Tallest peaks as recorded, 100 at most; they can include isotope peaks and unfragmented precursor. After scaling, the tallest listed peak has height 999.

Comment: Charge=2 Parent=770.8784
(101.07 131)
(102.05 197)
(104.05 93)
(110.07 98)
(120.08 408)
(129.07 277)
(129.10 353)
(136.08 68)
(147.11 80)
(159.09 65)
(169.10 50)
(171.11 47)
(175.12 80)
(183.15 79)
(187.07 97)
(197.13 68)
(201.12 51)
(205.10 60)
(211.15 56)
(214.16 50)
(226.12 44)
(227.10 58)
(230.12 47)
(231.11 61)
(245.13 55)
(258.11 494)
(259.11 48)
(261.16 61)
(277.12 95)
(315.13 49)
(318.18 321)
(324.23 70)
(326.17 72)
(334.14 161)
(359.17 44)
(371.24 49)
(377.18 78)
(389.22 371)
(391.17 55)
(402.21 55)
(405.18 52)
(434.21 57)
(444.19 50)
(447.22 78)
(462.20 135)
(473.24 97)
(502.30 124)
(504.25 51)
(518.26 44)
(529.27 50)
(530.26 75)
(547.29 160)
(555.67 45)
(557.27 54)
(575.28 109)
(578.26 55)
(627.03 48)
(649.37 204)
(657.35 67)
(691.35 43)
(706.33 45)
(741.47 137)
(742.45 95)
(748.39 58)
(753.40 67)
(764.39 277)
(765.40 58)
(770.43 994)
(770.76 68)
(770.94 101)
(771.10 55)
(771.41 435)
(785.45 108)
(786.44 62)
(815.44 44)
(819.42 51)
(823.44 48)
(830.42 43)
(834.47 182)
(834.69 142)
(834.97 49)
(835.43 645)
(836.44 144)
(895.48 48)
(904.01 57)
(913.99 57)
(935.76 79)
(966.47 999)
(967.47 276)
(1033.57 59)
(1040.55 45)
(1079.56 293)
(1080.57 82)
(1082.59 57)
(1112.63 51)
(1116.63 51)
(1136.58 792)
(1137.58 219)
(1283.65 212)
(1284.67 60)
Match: AGEFGLMADFLAGNK (confidence 0.99)
Modified residues: none | Calculated monoisotopic mass: 1539.7392 Da | Matched intensity: 63% | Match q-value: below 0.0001 | Protein: TraB/GumN family protein (Amuc_1419, B2UKW9) | Organism: Akkermansia muciniphila | Neutral mass: 1539.742 Da | Order not fixed by the main ion series: A1-G2
Annotated peaks: 147.11 is y1 +K | 261.16 is y2 +N | 318.18 is y3 +G | 389.22 is y4 +A | 502.30 is y5 +L | 649.37 is y6 +F | 764.39 is y7 +D | 835.43 is y8 +A | 966.47 is y9 +M | 1079.56 is y10 +L | 1136.58 is y11 +G | 1283.65 is y12 +F | 129.07 is b2 +AG | 258.11 is b3 +E | 405.18 is b4 +F | 462.20 is b5 +G | 575.28 is b6 +L | 706.33 is b7 +M | 129.10 is y1-H2O | 444.19 is b5-H2O | 557.27 is b6-H2O | 101.07 is a2 | 230.12 is a3 | 377.18 is a4 | 434.21 is a5 | 547.29 is a6 | 171.11 is GL internal | 187.07 is GE internal | 205.10 is FG internal | 245.13 is LM internal | 259.11 is EF-H2O internal | 277.12 is EF internal | 334.14 is GEF internal | 447.22 is EFGL internal | 102.05 is immonium E | 104.05 is immonium M | 120.08 is immonium F | 765.40 is y7 M+1 | 836.44 is y8 M+1 | 967.47 is y9 M+1 | 1080.57 is y10 M+1 | 1137.58 is y11 M+1

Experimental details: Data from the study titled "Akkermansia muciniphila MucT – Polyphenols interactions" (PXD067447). The origin of the sample is Akkermansia muciniphila ATCC BAA-835. Proteins were subjected to digestion with trypsin. MS/MS on Orbitrap Exploris 480, fragmentation by HCD.